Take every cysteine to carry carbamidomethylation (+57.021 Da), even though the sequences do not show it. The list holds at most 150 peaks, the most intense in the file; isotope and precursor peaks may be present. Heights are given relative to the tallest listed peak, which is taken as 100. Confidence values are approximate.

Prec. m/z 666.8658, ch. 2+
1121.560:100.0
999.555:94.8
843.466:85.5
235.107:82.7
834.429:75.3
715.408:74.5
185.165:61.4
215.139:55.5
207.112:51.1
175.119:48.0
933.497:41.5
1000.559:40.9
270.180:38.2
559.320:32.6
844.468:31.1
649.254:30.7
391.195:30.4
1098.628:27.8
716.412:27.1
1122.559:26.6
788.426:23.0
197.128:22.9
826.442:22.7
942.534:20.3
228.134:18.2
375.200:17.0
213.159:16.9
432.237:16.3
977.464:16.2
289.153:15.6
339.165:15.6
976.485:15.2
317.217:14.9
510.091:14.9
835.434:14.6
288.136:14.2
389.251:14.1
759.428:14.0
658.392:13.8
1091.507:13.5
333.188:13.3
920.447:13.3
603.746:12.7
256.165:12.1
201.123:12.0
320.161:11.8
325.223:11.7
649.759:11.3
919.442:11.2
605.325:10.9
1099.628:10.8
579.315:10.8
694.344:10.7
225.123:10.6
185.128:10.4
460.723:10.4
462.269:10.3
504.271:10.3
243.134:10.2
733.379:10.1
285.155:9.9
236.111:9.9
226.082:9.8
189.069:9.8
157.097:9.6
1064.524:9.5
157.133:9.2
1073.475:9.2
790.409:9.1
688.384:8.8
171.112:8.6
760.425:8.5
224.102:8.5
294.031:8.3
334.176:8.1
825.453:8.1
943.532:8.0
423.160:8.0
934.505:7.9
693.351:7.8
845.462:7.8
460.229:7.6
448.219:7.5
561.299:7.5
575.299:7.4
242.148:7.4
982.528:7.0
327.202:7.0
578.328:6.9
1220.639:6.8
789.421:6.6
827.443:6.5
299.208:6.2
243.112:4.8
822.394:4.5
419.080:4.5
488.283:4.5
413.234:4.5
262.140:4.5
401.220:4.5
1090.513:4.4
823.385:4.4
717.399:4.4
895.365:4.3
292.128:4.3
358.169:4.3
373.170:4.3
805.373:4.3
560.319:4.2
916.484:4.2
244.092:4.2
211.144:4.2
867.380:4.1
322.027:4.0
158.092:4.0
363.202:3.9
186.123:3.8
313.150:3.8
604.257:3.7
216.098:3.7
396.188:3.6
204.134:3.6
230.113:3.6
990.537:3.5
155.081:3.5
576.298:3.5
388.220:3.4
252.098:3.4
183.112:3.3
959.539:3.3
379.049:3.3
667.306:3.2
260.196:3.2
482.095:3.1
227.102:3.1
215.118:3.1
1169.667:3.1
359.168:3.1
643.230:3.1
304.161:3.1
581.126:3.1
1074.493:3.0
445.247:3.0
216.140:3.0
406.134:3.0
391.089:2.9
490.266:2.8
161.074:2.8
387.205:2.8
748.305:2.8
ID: YAVGVQGVAIAER
Posterior probability: 99%
Molecular formula: C59H97N17O18
Calculated mass: 1331.7197 Da
Mass error: -2.0 ppm
Intensity explained: 41%
Bonds covered: 12 of 12
Organism: Ruegeria pomeroyi
Order not fixed by the main ion series: none
Peaks accounted for:
175.12 y(1)
304.16 y(2)
375.20 y(3)
488.28 y(4)
559.32 y(5)
658.39 y(6)
715.41 y(7)
843.47 y(8)
942.53 y(9)
999.56 y(10)
1098.63 y(11)
1169.67 y(12)
235.11 b(2)
334.18 b(3)
391.20 b(4)
490.27 b(5)
158.09 y(1)-17
358.17 y(3)-17
825.45 y(8)-18
826.44 y(8)-17
413.23 y(8)-18^2
982.53 y(10)-17
207.11 a(2)
363.20 a(4)
462.27 a(5)
228.13 internal-AVG
256.17 internal-VGV
285.16 internal-GVQ
327.20 internal-AVGV
236.11 b(2) M+1
560.32 y(5) M+1
716.41 y(7) M+1
827.44 y(8)-17 M+1
844.47 y(8) M+1
943.53 y(9) M+1
1000.56 y(10) M+1
1099.63 y(11) M+1
Likely interfering peptide: LVGMVTQTDLTR/2 at m/z 667.36, with b(2) 213.16, b(3) 270.18, y(3) 389.25, b(4) 401.22, y(5) 605.33, y(6) 733.38, y(7) 834.43, y(8) 933.50, y(10) 1121.56

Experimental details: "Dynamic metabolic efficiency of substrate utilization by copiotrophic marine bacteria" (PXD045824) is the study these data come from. Organisms in this study: Alteromonas macleodii and Ruegeria pomeroyi DSS-3. Sample details: strain: DSS-3; material: cells; medium: acetate. Proteins were subjected to digestion with trypsin. For these measurements the instrument was Orbitrap Fusion.